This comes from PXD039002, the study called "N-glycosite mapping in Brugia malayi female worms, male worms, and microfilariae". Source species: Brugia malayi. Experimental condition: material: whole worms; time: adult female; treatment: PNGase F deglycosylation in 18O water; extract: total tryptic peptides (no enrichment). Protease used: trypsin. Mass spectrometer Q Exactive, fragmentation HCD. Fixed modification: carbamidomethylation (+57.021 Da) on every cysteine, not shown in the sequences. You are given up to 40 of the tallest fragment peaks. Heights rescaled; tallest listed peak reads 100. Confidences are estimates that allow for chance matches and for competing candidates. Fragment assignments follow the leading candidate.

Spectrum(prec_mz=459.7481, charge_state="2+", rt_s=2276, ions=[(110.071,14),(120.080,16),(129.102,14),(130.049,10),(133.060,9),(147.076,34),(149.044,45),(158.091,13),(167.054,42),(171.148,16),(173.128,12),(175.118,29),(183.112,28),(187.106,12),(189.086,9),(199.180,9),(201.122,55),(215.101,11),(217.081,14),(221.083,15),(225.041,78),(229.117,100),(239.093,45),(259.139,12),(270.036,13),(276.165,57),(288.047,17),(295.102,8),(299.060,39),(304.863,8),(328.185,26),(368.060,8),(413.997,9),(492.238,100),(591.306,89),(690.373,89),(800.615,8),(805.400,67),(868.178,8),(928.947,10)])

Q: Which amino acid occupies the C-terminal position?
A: R = arginine.

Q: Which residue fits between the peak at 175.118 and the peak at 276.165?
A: The residue mass of threonine (T) is 101.048, which matches the gap of 101.047.

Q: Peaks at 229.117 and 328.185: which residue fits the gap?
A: Peak-to-peak difference 99.068; matches valine (V), residue mass 99.068.

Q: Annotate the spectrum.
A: [(158.09, "y1-NH3"), (175.12, "y1"), (187.11, "int. VS"), (189.09, "int. SE-CO"), (201.12, "a2"), (215.10, "int. DV"), (217.08, "int. SE"), (229.12, "b2"), (259.14, "y2-NH3"), (276.17, "y2"), (328.19, "b3"), (492.24, "y4"), (591.31, "y5"), (690.37, "y6"), (805.40, "y7")]

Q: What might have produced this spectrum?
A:
#1 IDVVSETR	99%

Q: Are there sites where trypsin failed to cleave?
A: No, none.